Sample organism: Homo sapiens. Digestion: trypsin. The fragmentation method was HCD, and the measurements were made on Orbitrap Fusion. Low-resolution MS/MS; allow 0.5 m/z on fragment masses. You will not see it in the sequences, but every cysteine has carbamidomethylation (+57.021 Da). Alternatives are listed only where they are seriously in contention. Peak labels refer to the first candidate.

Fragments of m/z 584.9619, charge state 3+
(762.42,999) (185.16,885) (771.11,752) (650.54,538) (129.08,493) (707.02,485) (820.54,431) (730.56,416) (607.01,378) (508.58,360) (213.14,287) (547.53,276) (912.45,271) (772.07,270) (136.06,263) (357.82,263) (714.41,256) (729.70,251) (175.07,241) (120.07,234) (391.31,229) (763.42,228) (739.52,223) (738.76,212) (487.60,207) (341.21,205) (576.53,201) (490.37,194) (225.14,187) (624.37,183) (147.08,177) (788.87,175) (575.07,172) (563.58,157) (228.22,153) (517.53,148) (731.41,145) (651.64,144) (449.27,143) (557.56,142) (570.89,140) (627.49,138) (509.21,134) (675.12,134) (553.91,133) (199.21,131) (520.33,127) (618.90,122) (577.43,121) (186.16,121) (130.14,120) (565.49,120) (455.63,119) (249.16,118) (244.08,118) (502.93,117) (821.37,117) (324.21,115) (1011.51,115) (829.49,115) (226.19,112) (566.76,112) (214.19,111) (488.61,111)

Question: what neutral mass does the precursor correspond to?
With 1.00728 as the proton mass, (m/z − 1.00728) × 3 = 1751.864 Da.

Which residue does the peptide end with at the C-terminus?
Arginine, written R.

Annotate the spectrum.
175.07 is y1, 391.31 is y3, 490.37 is y4, 627.49 is y5, 714.41 is y6, 357.82 is y6++, 829.49 is y7, 607.01 is y10++, 650.54 is y11++, 707.02 is y12++, 771.11 is y13++, 820.54 is y14++, 547.53 is y14+++, 213.14 is b2, 341.21 is b3, 520.33 is b9++, 324.21 is b3-NH3, 185.16 is a2

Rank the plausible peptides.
{"IVQLSHVM[Oxidation]DSHVSER": 0.99}

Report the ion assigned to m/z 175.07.
m/z 175.07 is assigned as y1, that is, the last residue (R), charge 1+.

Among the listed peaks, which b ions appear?
b2, b3 and b9.